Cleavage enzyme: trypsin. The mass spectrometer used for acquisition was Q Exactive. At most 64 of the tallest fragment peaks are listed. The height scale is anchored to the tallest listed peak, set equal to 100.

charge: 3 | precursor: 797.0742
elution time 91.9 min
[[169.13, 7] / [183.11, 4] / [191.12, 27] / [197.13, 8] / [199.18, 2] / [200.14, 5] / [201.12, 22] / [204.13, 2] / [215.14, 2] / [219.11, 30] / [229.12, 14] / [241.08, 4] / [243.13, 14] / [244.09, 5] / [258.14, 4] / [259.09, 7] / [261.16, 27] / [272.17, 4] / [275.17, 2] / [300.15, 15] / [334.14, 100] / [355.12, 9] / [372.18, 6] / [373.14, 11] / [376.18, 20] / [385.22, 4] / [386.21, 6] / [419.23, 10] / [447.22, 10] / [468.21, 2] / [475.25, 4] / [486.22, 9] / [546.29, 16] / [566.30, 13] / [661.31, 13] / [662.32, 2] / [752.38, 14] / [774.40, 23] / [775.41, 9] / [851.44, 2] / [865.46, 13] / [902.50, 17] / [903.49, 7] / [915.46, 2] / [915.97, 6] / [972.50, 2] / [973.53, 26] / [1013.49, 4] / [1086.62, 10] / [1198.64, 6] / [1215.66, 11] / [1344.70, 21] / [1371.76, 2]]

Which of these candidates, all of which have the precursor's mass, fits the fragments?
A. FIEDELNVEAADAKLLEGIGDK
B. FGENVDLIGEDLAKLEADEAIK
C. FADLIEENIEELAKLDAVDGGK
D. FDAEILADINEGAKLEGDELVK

C. Count the b and y ions that match: 1 for A, 1 for B, 16 for C and 2 for D.

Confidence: 0.99
Assigned peaks:
- 191.12: a(2)
- 200.14: internal-AK
- 201.12: internal-DL-CO
- 204.13: y(2)
- 215.14: internal-IE-CO
- 219.11: b(2)
- 229.12: internal-DL
- 241.08: internal-EE-H2O
- 243.13: internal-IE
- 244.09: internal-EN
- 259.09: internal-EE
- 261.16: y(3)
- 300.15: internal-ADL
- 334.14: b(3)
- 355.12: internal-EEN-H2O
- 372.18: internal-IEE
- 373.14: internal-EEN
- 376.18: y(4)
- 419.23: a(4)
- 447.22: b(4)
- 475.25: y(5)
- 486.22: internal-IEEN
- 546.29: y(6)
- 661.31: y(7)
- 774.40: y(8)
- 902.50: y(9)
- 915.46: y(17) 2+
- 973.53: y(10)
- 1086.62: y(11)
- 1198.64: y(12)-NH3
- 1215.66: y(12)
- 1344.70: y(13)